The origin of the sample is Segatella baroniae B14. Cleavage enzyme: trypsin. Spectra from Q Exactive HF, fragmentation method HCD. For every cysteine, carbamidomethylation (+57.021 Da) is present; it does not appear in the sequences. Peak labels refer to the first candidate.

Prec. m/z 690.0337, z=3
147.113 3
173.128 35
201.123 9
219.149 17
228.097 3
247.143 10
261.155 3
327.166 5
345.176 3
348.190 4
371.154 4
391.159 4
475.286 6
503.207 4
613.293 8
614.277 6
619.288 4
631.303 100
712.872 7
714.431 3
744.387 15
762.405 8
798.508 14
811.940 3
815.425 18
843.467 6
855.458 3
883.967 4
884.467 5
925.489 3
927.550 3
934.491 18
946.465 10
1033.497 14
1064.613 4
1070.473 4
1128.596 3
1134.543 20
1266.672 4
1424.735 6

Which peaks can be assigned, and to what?
147.113: y1 | 173.128: a2 | 201.123: b2 | 345.176: int(VTGS) | 475.286: y5 | 712.872: y14++ | 762.405: y15++ | 798.508: y8 | 811.940: y16++ | 855.458: y17++ | 883.967: y18++ | 884.467: y18++ isotope | 925.489: y19-H2O++ | 927.550: y9 | 934.491: y19++ | 1064.613: y10 | 1266.672: y12 | 1424.735: y14

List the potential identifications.
TVTGSVVSASDHEPLIGATVK (confidence 99%)
Apparently also in the isolation window: VFTSMAIPGSENK [z=2] - 247.143: b2 | 261.155: y2 | 348.190: b3 | 631.303: y6 | 744.387: y7 | 815.425: y8 | 946.465: y9 | 1033.497: y10 | 1134.543: y11